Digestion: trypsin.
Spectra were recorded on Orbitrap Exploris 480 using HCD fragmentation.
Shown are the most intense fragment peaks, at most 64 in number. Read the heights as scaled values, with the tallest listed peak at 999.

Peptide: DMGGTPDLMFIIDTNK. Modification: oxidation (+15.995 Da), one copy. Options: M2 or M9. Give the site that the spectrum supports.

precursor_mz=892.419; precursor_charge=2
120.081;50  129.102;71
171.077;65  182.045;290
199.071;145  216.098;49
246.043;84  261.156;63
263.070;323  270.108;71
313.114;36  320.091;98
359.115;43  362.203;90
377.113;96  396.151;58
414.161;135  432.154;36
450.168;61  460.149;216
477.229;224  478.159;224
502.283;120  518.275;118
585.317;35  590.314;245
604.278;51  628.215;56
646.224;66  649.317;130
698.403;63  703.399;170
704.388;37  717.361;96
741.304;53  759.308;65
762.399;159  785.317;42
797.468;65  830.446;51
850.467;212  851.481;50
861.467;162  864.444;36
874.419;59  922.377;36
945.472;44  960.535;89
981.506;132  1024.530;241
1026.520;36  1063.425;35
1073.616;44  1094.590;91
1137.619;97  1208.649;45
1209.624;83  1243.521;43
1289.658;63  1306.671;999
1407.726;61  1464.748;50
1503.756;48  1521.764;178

M2 is the site: DM[Oxidation]GGTPDLMFIIDTNK. b_2 at 263.070, b_5 at 478.159 and y_11 at 1306.671 will fit M2 but will not fit M9.

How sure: near certain, 99%
Fragment assignments: 120.081 imm(F); 129.102 y_1-H2O; 199.071 b_2-CH4SO; 216.098 internal TN; 261.156 y_2; 263.070 b_2; 313.114 b_4-CH4SO; 320.091 b_3; 362.203 y_3; 377.113 b_4; 414.161 b_5-CH4SO; 450.168 a_5; 460.149 b_5-H2O; 477.229 y_4; 478.159 b_5; 590.314 y_5; 604.278 internal PDLMF; 703.399 y_6; 717.361 internal PDLMFI; 785.317 b_8-H2O; 850.467 y_7; 981.506 y_8; 1063.425 b_10-H2O; 1094.590 y_9; 1209.624 y_10; 1306.671 y_11; 1407.726 y_12; 1464.748 y_13; 1503.756 y_14-H2O; 1521.764 y_14
Probably mixed in: DTAGDDALYVLMPM[Oxidation]RV (2+, m/z 891.92): 518.275 y_4; 649.317 y_5; 762.399 y_6; 861.467 y_7; 922.377 b_9; 1024.530 y_8; 1137.619 y_9; 1208.649 y_10